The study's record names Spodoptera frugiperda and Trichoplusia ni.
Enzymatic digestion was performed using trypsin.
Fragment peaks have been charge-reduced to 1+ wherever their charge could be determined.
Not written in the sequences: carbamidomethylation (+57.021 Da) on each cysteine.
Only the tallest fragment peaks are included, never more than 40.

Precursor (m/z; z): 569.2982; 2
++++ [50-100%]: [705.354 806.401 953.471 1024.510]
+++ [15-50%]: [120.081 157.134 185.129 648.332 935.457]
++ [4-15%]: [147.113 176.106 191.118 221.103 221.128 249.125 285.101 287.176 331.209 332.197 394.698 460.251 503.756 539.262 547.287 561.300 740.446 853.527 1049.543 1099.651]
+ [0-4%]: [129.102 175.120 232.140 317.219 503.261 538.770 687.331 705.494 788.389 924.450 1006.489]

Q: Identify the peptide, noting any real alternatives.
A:
* IAFTGSTEVGR 99%

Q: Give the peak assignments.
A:
120.081  immonium F
157.134  a(2)
175.120  y(1)
185.129  b(2)
221.128  int FT-CO
232.140  y(2)
249.125  int FT
331.209  y(3)
332.197  b(3)
394.698  y(8)-H2O^2
460.251  y(4)
503.756  y(10)-H2O^2
561.300  y(5)
648.332  y(6)
705.354  y(7)
788.389  y(8)-H2O
806.401  y(8)
935.457  y(9)-H2O
953.471  y(9)
1006.489  y(10)-H2O
1024.510  y(10)

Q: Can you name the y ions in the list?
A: y1, y2, y3, y4, y5, y6, y7, y8, y9 and y10.

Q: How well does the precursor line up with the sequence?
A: The error is -0.7 ppm relative to the theoretical m/z of 569.2986.

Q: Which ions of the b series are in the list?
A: b2 and b3.